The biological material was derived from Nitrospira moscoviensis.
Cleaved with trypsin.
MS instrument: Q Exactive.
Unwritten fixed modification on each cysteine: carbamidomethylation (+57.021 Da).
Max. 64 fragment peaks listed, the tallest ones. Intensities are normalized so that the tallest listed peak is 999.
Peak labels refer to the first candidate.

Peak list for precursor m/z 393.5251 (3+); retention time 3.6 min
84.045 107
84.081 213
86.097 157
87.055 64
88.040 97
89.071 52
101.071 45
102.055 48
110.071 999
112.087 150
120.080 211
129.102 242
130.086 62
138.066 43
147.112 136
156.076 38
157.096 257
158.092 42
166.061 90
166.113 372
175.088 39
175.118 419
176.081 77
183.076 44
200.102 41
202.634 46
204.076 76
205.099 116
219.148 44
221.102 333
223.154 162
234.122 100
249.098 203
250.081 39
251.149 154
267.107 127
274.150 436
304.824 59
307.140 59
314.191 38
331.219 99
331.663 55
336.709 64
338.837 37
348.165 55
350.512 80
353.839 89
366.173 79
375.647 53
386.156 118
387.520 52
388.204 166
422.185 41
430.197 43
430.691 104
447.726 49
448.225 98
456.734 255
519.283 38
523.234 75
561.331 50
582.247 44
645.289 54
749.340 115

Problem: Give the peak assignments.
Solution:
  175.118 y1
  331.219 y2
  166.113 y2++
  274.150 y4++
  331.663 y5++
  388.204 y6++
  456.734 y7++
  304.824 y7+++
  350.512 y8+++
  267.107 b2
  158.092 y1-NH3
  314.191 y2-NH3
  645.289 y5-NH3
  447.726 y7-H2O++
  448.225 y7-NH3++
  249.098 b2-H2O
  386.156 b3-H2O
  102.055 a1
  387.520 precursor-H2O+++
  223.154 HL-CO internal
  251.149 HL internal
  366.173 HLD internal
  84.045 imm E-H2O
  86.097 imm L/I
  88.040 imm D
  110.071 imm H
  112.087 imm R-NH3

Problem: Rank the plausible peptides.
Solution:
1. EHHLDTDRR, 0.99